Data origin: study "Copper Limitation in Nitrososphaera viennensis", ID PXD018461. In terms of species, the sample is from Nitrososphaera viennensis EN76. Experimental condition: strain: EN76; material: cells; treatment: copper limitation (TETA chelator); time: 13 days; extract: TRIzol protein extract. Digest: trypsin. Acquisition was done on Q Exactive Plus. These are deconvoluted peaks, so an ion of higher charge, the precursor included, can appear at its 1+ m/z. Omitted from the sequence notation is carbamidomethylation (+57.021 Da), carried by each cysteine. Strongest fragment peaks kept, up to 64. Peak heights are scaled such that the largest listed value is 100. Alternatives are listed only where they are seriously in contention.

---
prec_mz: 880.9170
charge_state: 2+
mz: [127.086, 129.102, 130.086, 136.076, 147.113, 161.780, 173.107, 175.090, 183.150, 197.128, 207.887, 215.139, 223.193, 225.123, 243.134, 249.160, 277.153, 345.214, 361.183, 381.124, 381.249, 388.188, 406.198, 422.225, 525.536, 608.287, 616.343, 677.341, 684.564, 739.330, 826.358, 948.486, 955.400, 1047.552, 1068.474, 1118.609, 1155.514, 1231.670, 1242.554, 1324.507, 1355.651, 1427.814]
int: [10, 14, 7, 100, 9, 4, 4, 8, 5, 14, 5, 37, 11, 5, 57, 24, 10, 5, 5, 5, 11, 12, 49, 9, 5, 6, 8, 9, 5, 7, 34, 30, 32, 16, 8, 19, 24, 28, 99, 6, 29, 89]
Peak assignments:
- 129.102: y1-H2O
- 130.086: y1-NH3
- 136.076: Imm-Y
- 147.113: y1
- 215.139: a2
- 225.123: b2-H2O
- 243.134: b2
- 249.160: internal LY-CO
- 277.153: internal LY
- 388.188: b3-H2O
- 406.198: b3
- 422.225: y4
- 608.287: y6
- 739.330: y7
- 826.358: y8
- 955.400: y9
- 1068.474: y10
- 1155.514: y11
- 1242.554: y12
- 1355.651: y13
Rank 1: ELYISSIESMADSSTK [near certain, 99%]
Calculated monoisotopic mass: 1759.8186 Da
Precursor error: +0.5 ppm
Share of listed intensity explained: 65%
Species: Nitrososphaera viennensis
Observed mass: 1759.819 Da
Order not shown by the fragments: E1-L2, A11-D12, S13-T15